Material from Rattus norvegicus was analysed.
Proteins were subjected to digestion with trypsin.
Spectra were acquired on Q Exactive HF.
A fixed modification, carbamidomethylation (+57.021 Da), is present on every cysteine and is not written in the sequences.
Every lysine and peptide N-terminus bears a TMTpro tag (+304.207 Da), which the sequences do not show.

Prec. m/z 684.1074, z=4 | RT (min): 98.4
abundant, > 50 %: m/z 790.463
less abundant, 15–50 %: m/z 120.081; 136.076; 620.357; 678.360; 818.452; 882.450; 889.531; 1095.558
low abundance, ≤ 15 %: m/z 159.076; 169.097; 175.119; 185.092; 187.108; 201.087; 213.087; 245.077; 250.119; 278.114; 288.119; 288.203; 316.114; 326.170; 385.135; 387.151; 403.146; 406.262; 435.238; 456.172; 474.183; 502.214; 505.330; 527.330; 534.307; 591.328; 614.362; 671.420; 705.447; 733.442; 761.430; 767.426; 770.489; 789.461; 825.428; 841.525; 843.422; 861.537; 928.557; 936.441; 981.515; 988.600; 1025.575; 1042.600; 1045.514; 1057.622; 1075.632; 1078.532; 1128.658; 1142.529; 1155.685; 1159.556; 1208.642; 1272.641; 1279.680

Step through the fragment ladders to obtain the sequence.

The precursor has m/z 684.1074 and charge 4+, which gives a neutral mass of 2732.400 Da.

y ladder as read from the C-terminus, with water plus a proton (19.018) as the base:
y1 175.119: +156.101 = R
y2 288.203: +113.084 = L/I
y3 435.238: +147.035 = M(+15.99)
y4 534.307: +99.069 = V
y5 591.328: +57.021 = G
y6 678.360: +87.032 = S
y7 825.428: +147.068 = F
y8 882.450: +57.022 = G
y9 1045.514: +163.064 = Y
y10 1159.556: +114.042 = N
y11 1272.641: +113.085 = L/I
The whole peptide (MH+) lies 1460.77 above the last y ion, matching an unresolved gap

We read the b series from the N-terminus, starting from a proton (1.007):
b1 406.262: +405.255 = T with the terminal +304.21
b2 505.330: +99.068 = V
b3 620.357: +115.027 = D
b4 733.442: +113.085 = L/I
b5 790.463: +57.021 = G
b6 889.531: +99.068 = V
b7 988.600: +99.069 = V
b8 1075.632: +87.032 = S

Across the two ladders, b 1075.632 to the complement of y 1272.641: 386.14 = an unresolved gap

The steps fix TVDLGVVS<386.14>LNYGFSGVM(+15.99)LR, where a mass stands for residues that they leave open. I and L are not distinguished.

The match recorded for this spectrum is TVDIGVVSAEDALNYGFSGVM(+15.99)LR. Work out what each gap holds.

Gap 386.14 -> AEDA (386.144)
Calculated mass 2732.402 Da; observed 2732.400 Da.

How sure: 0.99
Ion assignments: 120.081 imm. F | 136.076 imm. Y | 159.076 internal-SA | 169.097 internal-VS-18 | 175.119 y1 | 187.108 internal-VS | 201.087 internal-AE | 245.077 internal-ED | 250.119 internal-NY-28 | 278.114 internal-NY | 288.119 internal-SAE | 288.203 y2 | 316.114 internal-AED | 387.151 internal-AEDA | 403.146 internal-SAED | 406.262 b1 | 435.238 y3 | 505.330 b2 | 527.330 y5-64 | 534.307 y4 | 591.328 y5 | 614.362 y6-64 | 620.357 b3 | 678.360 y6 | 705.447 a4 | 733.442 b4 | 761.430 y7-64 | 790.463 b5 | 818.452 y8-64 | 825.428 y7 | 861.537 a6 | 882.450 y8 | 889.531 b6 | 981.515 y9-64 | 988.600 b7 | 1045.514 y9 | 1057.622 b8-18 | 1075.632 b8 | 1095.558 y10-64 | 1128.658 b9-18 | 1142.529 y10-17 | 1159.556 y10 | 1208.642 y11-64 | 1272.641 y11 | 1279.680 y12-64